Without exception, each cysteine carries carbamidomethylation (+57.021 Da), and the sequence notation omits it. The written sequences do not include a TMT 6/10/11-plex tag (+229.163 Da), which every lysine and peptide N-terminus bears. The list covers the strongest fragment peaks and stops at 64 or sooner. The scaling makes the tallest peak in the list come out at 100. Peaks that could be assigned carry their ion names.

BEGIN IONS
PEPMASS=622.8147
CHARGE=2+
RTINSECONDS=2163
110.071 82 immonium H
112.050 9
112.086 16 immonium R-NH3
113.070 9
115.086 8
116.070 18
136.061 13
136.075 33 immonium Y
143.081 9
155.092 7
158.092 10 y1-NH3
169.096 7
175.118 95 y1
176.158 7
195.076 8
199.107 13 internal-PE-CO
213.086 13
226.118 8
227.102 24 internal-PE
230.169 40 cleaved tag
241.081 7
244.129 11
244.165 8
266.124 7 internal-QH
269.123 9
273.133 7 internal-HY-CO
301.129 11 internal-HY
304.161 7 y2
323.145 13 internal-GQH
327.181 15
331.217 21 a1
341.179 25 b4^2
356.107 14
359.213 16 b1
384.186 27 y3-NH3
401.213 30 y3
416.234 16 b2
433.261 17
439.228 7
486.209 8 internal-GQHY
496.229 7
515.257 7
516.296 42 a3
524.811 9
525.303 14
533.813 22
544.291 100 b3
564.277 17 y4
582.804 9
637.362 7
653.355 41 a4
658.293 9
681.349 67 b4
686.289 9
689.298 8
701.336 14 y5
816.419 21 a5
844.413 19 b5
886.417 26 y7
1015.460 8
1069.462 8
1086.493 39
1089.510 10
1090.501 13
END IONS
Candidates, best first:
1. EGQHYPER (0.99)
Modified residues: only the fixed ones
Elemental formula: C51[13C]4H82N15[15N]O17
Backbone bonds with an ion: 7 of 7
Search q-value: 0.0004
Protein match: Scaffold attachment factor B1 (SAFB, Q15424)
Protein's organism: Homo sapiens
Order taken from the database: none

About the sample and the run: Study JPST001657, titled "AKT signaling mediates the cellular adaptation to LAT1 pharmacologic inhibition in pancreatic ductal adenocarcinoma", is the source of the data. In terms of species, the sample is from Homo sapiens. Conditions of this sample: strain: MIA PaCa-2; material: cells. Digested with trypsin. The peptides were measured on Q Exactive.